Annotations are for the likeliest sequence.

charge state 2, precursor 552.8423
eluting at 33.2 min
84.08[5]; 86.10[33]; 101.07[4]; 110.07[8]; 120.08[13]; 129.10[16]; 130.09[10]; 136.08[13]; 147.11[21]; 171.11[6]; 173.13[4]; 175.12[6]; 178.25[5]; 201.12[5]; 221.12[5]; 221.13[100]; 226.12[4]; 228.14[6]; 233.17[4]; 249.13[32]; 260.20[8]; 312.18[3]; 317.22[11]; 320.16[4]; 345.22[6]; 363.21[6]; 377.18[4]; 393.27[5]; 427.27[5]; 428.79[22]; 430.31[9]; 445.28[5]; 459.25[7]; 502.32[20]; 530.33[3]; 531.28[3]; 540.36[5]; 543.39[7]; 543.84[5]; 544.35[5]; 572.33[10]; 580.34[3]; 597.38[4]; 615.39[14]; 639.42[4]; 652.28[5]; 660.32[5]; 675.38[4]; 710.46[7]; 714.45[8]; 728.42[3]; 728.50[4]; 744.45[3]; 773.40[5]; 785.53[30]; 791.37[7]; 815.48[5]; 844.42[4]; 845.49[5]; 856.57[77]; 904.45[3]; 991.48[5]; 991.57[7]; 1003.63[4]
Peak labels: y1 147.11, y2 260.20, y3 317.22, y4 430.31, y5 543.39, y6 728.50, y7 785.53, y7++ 393.27, y8 856.57, y8++ 428.79, y9 1003.63, y9++ 502.32, b2 249.13, b3 320.16, b4 377.18, b6 675.38, b8 845.49, y1-H2O 129.10, y1-NH3 130.09, a2 221.13, precursor-H2O++ 543.84, int. LG 171.11, int. AGK(+57.02)L 427.27, immonium K-NH3 84.08, immonium L/I 86.10, immonium F 120.08, precursor-H2O++ iso1 544.35
Likeliest peptide: TFAGK(+57.02)LLGIK (probable)
Error: -0.2 ppm
Share of listed intensity explained: 69%
Bonds covered: 9 of 9
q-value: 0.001
Protein: Orotate phosphoribosyltransferase (pyrE, A0A2G9IHA2)
Location: 7-16
Observed mass: 1103.670 Da

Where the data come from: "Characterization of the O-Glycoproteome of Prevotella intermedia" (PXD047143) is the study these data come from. Sample source (organism): Prevotella intermedia ATCC 25611 = DSM 20706. Sample conditions: strain: ATCC 25611. Protease used: trypsin. Fragmentation by HCD; spectra measured on Orbitrap Fusion Lumos.